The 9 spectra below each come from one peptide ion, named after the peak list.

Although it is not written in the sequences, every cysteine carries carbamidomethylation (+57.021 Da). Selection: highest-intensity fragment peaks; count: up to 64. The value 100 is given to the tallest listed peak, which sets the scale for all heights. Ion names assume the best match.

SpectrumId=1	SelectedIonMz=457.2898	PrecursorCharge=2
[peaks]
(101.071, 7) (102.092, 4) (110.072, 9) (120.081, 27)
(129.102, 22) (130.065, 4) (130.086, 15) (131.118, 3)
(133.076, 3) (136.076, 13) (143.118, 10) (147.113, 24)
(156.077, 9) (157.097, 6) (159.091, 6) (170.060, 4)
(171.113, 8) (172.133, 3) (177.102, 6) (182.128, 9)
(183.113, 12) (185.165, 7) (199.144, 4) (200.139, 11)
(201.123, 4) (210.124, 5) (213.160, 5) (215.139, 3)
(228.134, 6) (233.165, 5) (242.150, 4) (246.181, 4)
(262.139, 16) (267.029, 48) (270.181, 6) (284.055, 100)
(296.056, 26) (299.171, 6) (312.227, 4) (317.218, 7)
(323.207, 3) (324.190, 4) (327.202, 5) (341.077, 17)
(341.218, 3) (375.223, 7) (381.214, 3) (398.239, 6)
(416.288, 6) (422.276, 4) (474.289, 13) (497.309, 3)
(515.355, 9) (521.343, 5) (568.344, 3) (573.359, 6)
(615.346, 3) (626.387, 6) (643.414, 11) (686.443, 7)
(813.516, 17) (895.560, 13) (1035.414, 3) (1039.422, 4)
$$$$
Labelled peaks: 101.07 = a1 | 129.10 = y1-H2O | 130.09 = y1-NH3 | 147.11 = y1 | 200.14 = a2 | 210.12 = b2-H2O | 228.13 = b2 | 262.14 = y2 | 312.23 = internal VLV | 323.21 = b3-H2O | 324.19 = b3-NH3 | 341.22 = b3 | 375.22 = y3 | 422.28 = b4-H2O | 474.29 = y4 | 521.34 = b5-H2O | 573.36 = y5 | 686.44 = y6
Shortlist:
- QVLVVIDK (very high)
Backbone bonds with an ion: 6 of 7

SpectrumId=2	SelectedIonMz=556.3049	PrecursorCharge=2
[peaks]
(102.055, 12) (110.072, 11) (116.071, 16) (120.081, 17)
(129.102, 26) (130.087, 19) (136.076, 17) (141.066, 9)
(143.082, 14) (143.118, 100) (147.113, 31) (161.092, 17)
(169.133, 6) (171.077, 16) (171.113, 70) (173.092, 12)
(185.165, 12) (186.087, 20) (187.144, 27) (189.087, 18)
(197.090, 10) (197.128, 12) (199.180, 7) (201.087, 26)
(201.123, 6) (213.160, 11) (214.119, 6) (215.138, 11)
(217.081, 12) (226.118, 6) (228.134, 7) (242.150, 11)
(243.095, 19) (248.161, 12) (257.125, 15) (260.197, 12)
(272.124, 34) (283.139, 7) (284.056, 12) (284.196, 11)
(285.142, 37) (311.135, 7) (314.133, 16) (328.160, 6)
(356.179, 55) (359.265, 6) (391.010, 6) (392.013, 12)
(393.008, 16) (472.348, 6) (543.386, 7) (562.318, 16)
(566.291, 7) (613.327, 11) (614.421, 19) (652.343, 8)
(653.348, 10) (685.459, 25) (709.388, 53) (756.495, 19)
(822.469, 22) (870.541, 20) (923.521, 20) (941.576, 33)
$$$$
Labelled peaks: 120.08 = imm. F | 129.10 = y1-H2O | 130.09 = y1-NH3 | 147.11 = y1 | 161.09 = a2 | 171.08 = b2-H2O | 189.09 = b2 | 248.16 = y2 | 272.12 = b3-H2O | 562.32 = y5 | 709.39 = y6 | 822.47 = y7 | 923.52 = y8
Shortlist:
- STTLFSNLTK (very high)
Backbone bonds with an ion: 6 of 9

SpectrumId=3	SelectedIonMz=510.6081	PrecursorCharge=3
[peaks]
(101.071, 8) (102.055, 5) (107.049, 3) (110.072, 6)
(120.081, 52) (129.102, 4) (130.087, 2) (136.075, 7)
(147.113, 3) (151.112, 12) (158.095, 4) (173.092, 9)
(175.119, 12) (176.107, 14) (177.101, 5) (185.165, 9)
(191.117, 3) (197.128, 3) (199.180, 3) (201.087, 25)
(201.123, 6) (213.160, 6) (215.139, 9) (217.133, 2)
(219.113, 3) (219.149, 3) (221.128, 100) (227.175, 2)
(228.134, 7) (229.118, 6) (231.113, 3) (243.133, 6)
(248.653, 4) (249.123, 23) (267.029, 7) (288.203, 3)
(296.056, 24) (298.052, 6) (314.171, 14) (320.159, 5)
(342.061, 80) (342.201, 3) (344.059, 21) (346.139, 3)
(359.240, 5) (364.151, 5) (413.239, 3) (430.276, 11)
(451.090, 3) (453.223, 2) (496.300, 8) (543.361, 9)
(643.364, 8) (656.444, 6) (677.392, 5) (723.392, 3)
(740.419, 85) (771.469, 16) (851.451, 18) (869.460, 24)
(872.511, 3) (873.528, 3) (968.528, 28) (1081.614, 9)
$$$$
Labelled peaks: 102.06 = imm. E | 110.07 = imm. H | 120.08 = imm. F | 173.09 = internal AE-CO | 175.12 = y1 | 185.17 = internal IV-CO | 191.12 = internal FA-CO | 201.09 = internal AE | 201.12 = internal VE-CO | 213.16 = internal IV | 215.14 = internal EI-CO | 219.11 = internal FA | 221.13 = a2 | 229.12 = internal VE | 231.11 = b2-H2O | 243.13 = internal EI | 248.65 = y4 2+ | 249.12 = b2 | 288.20 = y2 | 314.17 = internal AEI | 320.16 = b3 | 342.20 = internal EIV | 359.24 = y3 | 413.24 = internal AEIV | 453.22 = internal PFHA | 496.30 = y4 | 643.36 = y5 | 723.39 = y6-NH3 | 740.42 = y6 | 851.45 = y7-H2O | 869.46 = y7 | 968.53 = y8 | 1081.61 = y9
Shortlist:
- TFAEIVEPFHAIR (very high)
Backbone bonds with an ion: 11 of 12

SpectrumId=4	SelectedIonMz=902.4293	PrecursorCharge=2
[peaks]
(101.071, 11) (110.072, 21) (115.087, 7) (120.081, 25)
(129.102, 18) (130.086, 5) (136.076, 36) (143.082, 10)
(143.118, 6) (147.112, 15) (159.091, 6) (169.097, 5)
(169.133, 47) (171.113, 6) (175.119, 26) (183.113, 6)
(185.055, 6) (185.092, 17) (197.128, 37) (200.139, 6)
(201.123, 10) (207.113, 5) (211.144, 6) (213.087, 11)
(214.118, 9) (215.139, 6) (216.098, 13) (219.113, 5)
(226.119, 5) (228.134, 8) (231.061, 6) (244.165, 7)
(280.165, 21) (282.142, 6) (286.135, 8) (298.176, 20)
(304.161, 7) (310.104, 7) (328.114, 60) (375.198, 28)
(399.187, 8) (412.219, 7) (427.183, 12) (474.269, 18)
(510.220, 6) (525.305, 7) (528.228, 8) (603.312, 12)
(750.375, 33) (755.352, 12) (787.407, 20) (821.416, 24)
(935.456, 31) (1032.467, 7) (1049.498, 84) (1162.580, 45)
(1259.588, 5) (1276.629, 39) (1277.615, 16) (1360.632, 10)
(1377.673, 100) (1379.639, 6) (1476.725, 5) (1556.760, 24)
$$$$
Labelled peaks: 120.08 = imm. F | 143.12 = internal VA-CO | 169.13 = internal PV-CO | 171.11 = internal VA | 175.12 = y1 | 183.11 = internal VT-H2O | 185.09 = internal DP-CO | 197.13 = internal PV | 200.14 = internal NL-CO | 201.12 = internal VT | 213.09 = internal DP | 216.10 = internal TN | 219.11 = internal AF | 228.13 = internal NL | 231.06 = b2 | 280.17 = internal PVT-H2O | 298.18 = internal PVT | 304.16 = y2 | 310.10 = b3-H2O | 328.11 = b3 | 375.20 = y3 | 399.19 = a4 | 412.22 = internal PVTN | 427.18 = b4 | 474.27 = y4 | 510.22 = b5-H2O | 525.31 = internal PVTNL | 528.23 = b5 | 603.31 = y5 | 750.38 = y6 | 755.35 = b7 | 787.41 = y14 2+ | 821.42 = y7 | 935.46 = y8 | 1032.47 = y9-NH3 | 1049.50 = y9 | 1162.58 = y10 | 1259.59 = y11-NH3 | 1276.63 = y11 | 1360.63 = y12-NH3 | 1377.67 = y12 | 1476.73 = y13 | 1556.76 = y14-NH3
Shortlist:
- DDPVTNLNNAFEVAER (very high)
Backbone bonds with an ion: 14 of 15

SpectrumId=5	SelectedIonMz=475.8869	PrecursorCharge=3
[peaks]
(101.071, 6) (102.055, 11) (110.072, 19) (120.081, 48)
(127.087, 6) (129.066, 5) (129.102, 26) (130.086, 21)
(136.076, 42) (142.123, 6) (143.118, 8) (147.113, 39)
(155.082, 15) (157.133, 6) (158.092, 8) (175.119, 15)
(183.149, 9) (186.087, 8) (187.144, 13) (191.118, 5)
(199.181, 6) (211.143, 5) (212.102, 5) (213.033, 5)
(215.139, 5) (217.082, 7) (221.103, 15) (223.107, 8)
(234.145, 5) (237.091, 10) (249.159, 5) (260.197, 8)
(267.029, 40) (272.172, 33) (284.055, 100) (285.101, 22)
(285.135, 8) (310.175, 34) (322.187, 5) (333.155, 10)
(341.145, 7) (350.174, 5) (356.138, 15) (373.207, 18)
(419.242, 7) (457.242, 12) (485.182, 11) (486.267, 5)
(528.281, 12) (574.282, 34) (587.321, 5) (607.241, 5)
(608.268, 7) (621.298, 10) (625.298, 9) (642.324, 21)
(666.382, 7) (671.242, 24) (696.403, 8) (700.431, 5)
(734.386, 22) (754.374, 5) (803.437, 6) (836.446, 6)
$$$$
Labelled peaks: 102.06 = imm. E | 110.07 = imm. H | 120.08 = imm. F | 129.10 = y1-H2O | 130.09 = y1-NH3 | 136.08 = imm. Y | 147.11 = y1 | 221.10 = b2-CH4SO | 285.10 = b2 | 310.18 = y2 | 333.16 = internal NAF | 356.14 = b3 | 457.24 = y3 | 485.18 = b4 | 528.28 = y4 | 625.30 = y5-NH3 | 642.32 = y5 | 671.24 = b6
Shortlist:
- M[Oxidation]HAEEGLNAFYK (very high)
Backbone bonds with an ion: 9 of 11

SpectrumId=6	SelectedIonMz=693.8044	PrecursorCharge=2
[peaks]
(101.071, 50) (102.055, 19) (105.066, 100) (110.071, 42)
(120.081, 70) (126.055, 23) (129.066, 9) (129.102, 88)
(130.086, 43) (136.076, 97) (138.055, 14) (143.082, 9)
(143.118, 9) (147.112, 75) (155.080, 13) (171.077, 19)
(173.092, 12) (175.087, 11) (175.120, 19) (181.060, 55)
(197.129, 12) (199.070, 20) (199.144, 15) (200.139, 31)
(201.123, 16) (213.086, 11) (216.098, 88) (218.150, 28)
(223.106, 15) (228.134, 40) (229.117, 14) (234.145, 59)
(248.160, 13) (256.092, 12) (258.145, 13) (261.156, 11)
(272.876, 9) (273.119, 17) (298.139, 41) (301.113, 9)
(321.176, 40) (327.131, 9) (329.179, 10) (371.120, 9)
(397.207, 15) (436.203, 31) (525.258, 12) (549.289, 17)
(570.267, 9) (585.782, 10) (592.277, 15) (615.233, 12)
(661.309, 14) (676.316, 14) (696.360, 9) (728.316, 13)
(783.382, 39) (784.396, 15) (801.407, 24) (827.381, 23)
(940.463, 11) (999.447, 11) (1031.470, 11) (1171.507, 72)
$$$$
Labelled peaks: 101.07 = imm. Q | 102.06 = imm. E | 120.08 = imm. F | 129.10 = y1-H2O | 130.09 = y1-NH3 | 147.11 = y1 | 199.07 = b2-NH3 | 216.10 = b2 | 234.15 = y2 | 256.09 = b3-NH3 | 273.12 = b3 | 301.11 = internal QGD | 321.18 = y3 | 371.12 = b4-NH3 | 436.20 = y4 | 549.29 = y5 | 696.36 = y6 | 783.38 = y7 | 999.45 = y9 | 1171.51 = y11
Shortlist:
- SQGDSESFLDSSK (very high)
Backbone bonds with an ion: 10 of 12

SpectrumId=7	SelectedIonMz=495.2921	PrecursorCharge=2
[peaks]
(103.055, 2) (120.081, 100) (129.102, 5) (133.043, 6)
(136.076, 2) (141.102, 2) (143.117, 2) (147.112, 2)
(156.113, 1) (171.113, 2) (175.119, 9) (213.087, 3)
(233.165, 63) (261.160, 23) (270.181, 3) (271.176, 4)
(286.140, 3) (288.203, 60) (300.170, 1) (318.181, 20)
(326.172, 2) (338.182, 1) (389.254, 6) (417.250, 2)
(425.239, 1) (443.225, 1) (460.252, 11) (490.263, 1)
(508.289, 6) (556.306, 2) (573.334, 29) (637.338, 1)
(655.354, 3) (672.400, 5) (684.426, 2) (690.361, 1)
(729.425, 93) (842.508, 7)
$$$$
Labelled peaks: 120.08 = imm. F | 143.12 = internal LG-CO | 171.11 = internal LG | 175.12 = y1 | 233.17 = a2 | 261.16 = b2 | 270.18 = internal LGV | 271.18 = y2-NH3 | 286.14 = internal IGD | 288.20 = y2 | 300.17 = b3-H2O | 318.18 = b3 | 389.25 = a4 | 417.25 = b4 | 443.23 = y4-NH3 | 460.25 = y4 | 556.31 = y5-NH3 | 573.33 = y5 | 672.40 = y6 | 729.43 = y7 | 842.51 = y8
Shortlist:
- FLGVIGDLR (very high)
Backbone bonds with an ion: 7 of 8

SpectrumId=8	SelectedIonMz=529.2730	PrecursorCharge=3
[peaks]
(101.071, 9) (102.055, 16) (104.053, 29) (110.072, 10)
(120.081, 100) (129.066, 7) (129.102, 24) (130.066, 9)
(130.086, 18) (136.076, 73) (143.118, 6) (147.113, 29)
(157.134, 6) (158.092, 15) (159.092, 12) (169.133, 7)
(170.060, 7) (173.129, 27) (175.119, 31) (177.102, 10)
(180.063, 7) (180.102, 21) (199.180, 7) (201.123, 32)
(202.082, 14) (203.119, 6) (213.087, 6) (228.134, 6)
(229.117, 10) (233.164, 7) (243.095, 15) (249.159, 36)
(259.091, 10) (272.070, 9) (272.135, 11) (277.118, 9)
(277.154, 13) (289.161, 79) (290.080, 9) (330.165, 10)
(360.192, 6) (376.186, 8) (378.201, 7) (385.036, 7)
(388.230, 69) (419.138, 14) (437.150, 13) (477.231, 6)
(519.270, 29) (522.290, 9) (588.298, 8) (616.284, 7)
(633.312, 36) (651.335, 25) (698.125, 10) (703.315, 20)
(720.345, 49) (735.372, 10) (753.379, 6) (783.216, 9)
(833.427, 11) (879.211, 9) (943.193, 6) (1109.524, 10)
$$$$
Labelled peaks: 102.06 = imm. E | 104.05 = imm. M | 120.08 = imm. F | 136.08 = imm. Y | 158.09 = y1-NH3 | 173.13 = internal TV-CO | 175.12 = y1 | 201.12 = internal TV | 202.08 = internal SN | 229.12 = internal VE | 249.16 = a2 | 272.14 = y3-NH3 | 277.12 = internal EF | 277.15 = b2 | 289.16 = y3 | 330.17 = internal TVE | 360.19 = b3-H2O | 376.19 = internal VEF | 378.20 = b3 | 388.23 = y4 | 477.23 = internal TVEF | 519.27 = y5 | 588.30 = b5-H2O | 616.28 = y6-NH3 | 633.31 = y6 | 703.32 = y7-NH3 | 720.35 = y7 | 735.37 = b6-H2O | 753.38 = b6 | 833.43 = y8
Shortlist:
- LYTVEFLSNMVGGR (very high)
Backbone bonds with an ion: 9 of 13

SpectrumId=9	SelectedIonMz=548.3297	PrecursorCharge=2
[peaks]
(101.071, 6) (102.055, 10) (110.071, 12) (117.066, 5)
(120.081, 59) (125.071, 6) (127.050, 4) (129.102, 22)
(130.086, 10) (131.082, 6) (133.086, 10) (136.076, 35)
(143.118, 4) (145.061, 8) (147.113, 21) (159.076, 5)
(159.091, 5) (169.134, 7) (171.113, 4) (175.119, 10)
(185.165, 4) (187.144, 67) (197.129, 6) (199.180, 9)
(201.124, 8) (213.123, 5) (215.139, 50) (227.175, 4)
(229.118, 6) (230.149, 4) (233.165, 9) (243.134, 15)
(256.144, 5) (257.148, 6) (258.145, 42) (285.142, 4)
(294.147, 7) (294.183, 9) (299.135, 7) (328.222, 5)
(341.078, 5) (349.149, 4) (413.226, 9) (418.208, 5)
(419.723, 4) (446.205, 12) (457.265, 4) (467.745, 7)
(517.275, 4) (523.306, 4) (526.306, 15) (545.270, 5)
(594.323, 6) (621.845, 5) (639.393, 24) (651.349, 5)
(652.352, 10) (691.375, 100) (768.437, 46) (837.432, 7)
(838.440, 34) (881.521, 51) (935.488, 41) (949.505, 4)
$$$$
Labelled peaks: 102.06 = imm. E | 110.07 = imm. H | 175.12 = y1 | 187.14 = a2 | 197.13 = b2-H2O | 215.14 = b2 | 328.22 = b3 | 413.23 = y3 | 457.27 = b4 | 526.31 = y4 | 639.39 = y5 | 768.44 = y6 | 881.52 = y7
Shortlist:
- TLIEILTHR (very high)
Backbone bonds with an ion: 6 of 8

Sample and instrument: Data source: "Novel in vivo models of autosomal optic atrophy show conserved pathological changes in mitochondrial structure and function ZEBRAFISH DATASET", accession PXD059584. organism=Danio rerio. Proteolysis: trypsin. The instrument used was Q Exactive. Fragment peaks have been charge-reduced to 1+ wherever their charge could be determined.